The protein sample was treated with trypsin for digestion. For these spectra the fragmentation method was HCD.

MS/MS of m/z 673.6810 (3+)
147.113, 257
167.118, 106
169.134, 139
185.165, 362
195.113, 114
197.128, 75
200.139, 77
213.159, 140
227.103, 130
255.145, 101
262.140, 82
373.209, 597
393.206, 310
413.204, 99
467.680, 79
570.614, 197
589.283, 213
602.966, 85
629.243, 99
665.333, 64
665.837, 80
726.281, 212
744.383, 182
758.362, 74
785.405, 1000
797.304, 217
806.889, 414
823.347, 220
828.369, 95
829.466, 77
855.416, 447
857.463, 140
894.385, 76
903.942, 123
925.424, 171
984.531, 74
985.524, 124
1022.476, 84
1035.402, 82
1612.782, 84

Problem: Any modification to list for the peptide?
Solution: No reportable modification.

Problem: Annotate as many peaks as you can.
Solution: 147.11 is y1 | 373.21 is y3 | 589.28 is y5 | 785.41 is y7 | 393.21 is y7++ | 984.53 is y9 | 665.33 is y12++ | 758.36 is y14++ | 1612.78 is y15 | 806.89 is y15++ | 855.42 is y16++ | 570.61 is y16+++ | 903.94 is y17++ | 602.97 is y17+++ | 213.16 is b2 | 185.17 is a2 | 167.12 is int. PP-CO | 169.13 is int. PV-CO | 195.11 is int. PP | 197.13 is int. PV | 200.14 is int. AK | 227.10 is int. EP | 413.20 is int. PVSE | 629.24 is int. PGETED | 665.84 is y12++ iso1

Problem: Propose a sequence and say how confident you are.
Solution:
1. VIPPPGETEDAKPVSEPEK [confident, 99%]